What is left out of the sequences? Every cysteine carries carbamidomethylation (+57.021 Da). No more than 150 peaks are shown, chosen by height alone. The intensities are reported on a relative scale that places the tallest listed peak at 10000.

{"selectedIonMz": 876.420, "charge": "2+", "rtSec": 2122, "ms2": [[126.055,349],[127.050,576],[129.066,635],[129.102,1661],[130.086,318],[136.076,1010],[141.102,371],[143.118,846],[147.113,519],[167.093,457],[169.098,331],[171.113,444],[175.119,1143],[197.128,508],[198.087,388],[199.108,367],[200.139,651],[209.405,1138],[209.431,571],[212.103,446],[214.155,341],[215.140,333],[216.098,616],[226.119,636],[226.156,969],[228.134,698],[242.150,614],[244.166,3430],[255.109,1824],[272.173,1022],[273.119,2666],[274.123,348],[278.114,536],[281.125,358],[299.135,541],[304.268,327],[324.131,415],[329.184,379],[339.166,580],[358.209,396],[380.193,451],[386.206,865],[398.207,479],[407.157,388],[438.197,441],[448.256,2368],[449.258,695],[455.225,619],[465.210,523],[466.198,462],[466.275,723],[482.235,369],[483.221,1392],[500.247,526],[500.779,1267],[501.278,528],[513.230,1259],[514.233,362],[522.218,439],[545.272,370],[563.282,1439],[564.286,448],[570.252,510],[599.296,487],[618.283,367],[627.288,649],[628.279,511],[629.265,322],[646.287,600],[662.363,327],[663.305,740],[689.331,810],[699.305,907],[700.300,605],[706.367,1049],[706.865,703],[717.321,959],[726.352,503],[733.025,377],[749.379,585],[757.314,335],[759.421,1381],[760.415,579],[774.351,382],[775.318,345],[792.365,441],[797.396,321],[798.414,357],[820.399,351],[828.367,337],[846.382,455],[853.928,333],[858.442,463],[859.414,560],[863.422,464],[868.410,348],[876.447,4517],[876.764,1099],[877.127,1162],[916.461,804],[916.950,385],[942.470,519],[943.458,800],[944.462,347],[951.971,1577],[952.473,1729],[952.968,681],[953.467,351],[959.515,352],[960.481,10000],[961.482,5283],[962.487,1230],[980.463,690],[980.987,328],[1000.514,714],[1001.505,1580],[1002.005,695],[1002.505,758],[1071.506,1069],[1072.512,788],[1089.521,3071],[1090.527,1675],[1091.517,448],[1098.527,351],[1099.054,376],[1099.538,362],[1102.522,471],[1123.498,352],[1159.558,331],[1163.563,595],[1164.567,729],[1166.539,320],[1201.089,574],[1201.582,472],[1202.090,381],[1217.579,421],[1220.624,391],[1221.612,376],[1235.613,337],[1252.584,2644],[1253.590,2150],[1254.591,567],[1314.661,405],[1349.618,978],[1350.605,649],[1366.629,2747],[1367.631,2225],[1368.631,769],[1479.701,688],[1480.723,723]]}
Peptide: GSQLNYEPNSVDGFPK
Assignment confidence: high
Modified residues: none; Elemental formula: C77H114N20O27; Share of listed intensity explained: 54%; Protein: Peroxisomal catalase (Q9XZD5); Neutral mass: 1750.825 Da; Residues whose order the peaks leave open: G1-Q3, S10-V11, G13-F14
Fragment ions:
127.050 b2-H2O
129.102 y1-H2O
130.086 y1-NH3
136.076 immonium Y
147.113 y1
198.087 int SQ-H2O
200.139 int LN-CO
212.103 int PN
214.155 int QL-CO
216.098 int SQ
226.156 y2-H2O
228.134 int LN
242.150 int QL
244.166 y2
255.109 b3-H2O
273.119 b3
274.123 b3 M+1
278.114 int NY
281.125 int PNS-H2O
299.135 int PNS
329.184 int SQL
358.209 a4
386.206 b4
407.157 int NYE
448.256 y4
449.258 y4 M+1
482.235 b5-H2O
483.221 b5-NH3
500.247 b5
513.230 int PNSVD
514.233 int PNSVD M+1
563.282 y5
564.286 y5 M+1
570.252 int PNSVDG
618.283 y11-NH3²⁺
646.287 b6-NH3
663.305 b6
749.379 y7
774.351 b7-H2O
775.318 b7-NH3
863.422 y8
942.470 y9-H2O
943.458 y9-NH3
944.462 y9-NH3 M+1
960.481 y9
961.482 y9 M+1
962.487 y9 M+2
1071.506 y10-H2O
1072.512 y10-H2O M+1
1089.521 y10
1090.527 y10 M+1
1252.584 y11
1253.590 y11 M+1
1254.591 y11 M+2
1366.629 y12
1367.631 y12 M+1
1368.631 y12 M+2
1479.701 y13

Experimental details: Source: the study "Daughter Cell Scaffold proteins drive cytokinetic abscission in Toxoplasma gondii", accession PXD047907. Material from Toxoplasma gondii GT1 was analysed. Experimental condition: material: tachyzoites. The peptides come from proteins digested with trypsin. The peptides were measured on Q Exactive.